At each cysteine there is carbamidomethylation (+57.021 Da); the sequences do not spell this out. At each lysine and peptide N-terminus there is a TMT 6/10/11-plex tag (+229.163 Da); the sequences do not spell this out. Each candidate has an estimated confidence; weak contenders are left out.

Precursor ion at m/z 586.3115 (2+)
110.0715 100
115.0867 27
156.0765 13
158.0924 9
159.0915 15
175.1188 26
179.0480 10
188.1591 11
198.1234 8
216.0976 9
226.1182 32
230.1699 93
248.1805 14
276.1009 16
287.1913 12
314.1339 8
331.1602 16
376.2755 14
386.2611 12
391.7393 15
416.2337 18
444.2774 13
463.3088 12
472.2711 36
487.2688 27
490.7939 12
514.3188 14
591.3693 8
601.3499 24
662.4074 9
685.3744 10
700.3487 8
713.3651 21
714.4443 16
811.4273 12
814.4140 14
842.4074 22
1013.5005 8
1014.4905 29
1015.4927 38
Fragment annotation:
ion	m/z
y1	175.1188
y5	700.3487
b1	287.1913
b3	472.2711
b6	811.4273
y1-NH3	158.0924
a3	444.2774
W immonium	159.0915
whole tag	230.1699
Rank 1: GGQPQNWR
Reliability: confident
Modifications: only the fixed ones; Chemical formula: C48[13C]4H79N16[15N]O14; Precursor mass error: -1.1 ppm; Explained intensity: 28%; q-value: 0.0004; Precursor neutral mass: 1170.608 Da; Termini: one end was not made by the enzyme

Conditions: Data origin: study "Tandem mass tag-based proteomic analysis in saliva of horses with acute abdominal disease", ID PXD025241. The sample material stems from Equus caballus. The sample: material: saliva; mixed conditions: acute abdominal disease and healthy horses with pooled internal standard. The sample was digested using trypsin. The data come from Q Exactive Plus.